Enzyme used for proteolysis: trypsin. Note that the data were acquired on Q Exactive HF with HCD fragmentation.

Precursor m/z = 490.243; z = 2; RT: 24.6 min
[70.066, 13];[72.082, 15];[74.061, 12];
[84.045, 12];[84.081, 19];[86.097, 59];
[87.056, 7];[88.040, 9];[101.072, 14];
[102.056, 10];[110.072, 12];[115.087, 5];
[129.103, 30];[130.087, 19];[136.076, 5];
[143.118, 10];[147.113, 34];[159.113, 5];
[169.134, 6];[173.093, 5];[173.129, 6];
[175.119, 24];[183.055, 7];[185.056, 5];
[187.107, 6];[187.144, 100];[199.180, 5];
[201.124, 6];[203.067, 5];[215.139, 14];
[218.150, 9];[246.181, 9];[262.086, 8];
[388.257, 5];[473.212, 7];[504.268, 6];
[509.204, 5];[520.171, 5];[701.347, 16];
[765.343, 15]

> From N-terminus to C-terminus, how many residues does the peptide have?
Peptide length = 8 residues.

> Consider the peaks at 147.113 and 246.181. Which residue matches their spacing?
Here the gap is 99.068, a match for valine (V) with its residue mass of 99.068.

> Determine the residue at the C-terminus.
Residue: lysine (K).

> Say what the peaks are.
147.113 y1+ +K; 246.181 y2+ +V; 504.268 y4+ +EE; 765.343 y6+ +NM(ox); 215.139 b2+ +TL; 129.103 y1-H2O+; 130.087 y1-NH3+; 701.347 y6-CH4SO+; 74.061 a1+; 187.144 a2+; 262.086 internal-NM(ox); 520.171 internal-NM(ox)EE; 72.082 Imm-V; 84.045 Imm-E-H2O; 84.081 Imm-K-NH3; 86.097 Imm-L/I; 87.056 Imm-N; 102.056 Imm-E

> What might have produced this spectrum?
TLNM(ox)EEVK
P(correct): 99%

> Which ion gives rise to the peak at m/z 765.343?
m/z 765.343 corresponds to y6+, i.e. the last 6 residues (NMEEVK), charge 1+.

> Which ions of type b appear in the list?
b2.